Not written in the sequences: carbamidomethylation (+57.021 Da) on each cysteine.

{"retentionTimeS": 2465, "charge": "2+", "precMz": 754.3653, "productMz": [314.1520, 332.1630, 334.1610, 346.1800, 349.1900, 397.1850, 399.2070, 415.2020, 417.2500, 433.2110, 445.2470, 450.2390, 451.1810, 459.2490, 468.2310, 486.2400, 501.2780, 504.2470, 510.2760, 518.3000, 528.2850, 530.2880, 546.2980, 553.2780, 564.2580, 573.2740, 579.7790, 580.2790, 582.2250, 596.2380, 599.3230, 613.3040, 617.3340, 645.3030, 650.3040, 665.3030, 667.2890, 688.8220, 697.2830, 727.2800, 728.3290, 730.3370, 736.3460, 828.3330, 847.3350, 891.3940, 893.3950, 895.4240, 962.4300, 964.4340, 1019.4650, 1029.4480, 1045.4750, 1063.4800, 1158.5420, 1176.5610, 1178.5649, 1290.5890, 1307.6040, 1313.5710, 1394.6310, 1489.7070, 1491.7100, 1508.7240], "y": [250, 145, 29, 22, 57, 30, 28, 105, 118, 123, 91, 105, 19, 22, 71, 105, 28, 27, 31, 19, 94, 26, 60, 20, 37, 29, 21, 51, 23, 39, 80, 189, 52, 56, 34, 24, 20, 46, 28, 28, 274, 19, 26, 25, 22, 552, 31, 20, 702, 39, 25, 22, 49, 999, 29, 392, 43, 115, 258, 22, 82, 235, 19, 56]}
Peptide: ISMLTAYDYTMAK (confidence 99%)
Formula: C67H106N14O21S2
Precursor mass error: +4.1 ppm
Intensity explained: 76%
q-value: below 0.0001
Protein: 3-methyl-2-oxobutanoate hydroxymethyltransferase (panB, A5FAQ5)
Location: 26-38
Organism: Flavobacterium johnsoniae
Order taken from the database: A12-K13
What each peak is:
mz,ion
314.1520,b3-H2O
332.1630,b3
346.1800,internal MLT
349.1900,y3
433.2110,y4-NH3
445.2470,b4
450.2390,y4
451.1810,internal TAYD
518.3000,a5
528.2850,b5-H2O
546.2980,b5
579.7790,y10-H2O++
599.3230,b6-H2O
613.3040,y5
617.3340,b6
645.3030,y11-H2O++
688.8220,y12-H2O++
728.3290,y6
891.3940,y7
895.4240,b8
962.4300,y8
1045.4750,y9-H2O
1063.4800,y9
1158.5420,y10-H2O
1176.5610,y10
1290.5890,b11
1307.6040,y11
1394.6310,y12

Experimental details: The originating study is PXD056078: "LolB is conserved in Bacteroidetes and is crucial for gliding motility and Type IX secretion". Species of origin: Flavobacterium johnsoniae. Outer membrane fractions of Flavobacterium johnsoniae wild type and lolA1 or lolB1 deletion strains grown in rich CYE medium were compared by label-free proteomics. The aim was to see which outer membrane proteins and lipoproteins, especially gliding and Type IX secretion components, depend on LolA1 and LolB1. enzyme=trypsin. The mass spectrometer was timsTOF Pro.